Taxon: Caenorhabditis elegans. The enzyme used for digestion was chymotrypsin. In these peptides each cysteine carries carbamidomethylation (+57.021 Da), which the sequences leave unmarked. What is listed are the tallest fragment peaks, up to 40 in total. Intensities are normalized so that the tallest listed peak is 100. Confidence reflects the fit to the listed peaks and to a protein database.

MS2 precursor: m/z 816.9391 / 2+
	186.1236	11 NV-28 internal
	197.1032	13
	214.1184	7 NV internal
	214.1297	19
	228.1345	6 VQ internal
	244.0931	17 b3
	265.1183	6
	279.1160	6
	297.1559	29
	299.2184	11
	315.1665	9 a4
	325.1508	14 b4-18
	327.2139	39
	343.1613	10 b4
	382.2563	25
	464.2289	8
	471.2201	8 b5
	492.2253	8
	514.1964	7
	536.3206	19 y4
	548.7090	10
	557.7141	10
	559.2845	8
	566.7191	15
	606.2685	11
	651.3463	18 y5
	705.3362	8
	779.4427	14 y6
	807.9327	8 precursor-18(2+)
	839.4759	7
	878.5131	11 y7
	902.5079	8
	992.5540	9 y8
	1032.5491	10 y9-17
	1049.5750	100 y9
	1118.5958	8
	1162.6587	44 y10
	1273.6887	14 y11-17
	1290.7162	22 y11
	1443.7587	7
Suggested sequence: EGGVQIGNVKDTIRF, firm
Calculated mass: 1631.8631 Da | Intensity explained: 57% | Bonds covered: 9 of 14 | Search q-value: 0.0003 | Species: Caenorhabditis elegans | Measured neutral mass: 1631.864 Da | Stretches of unproven order: E1-G3, T12-F15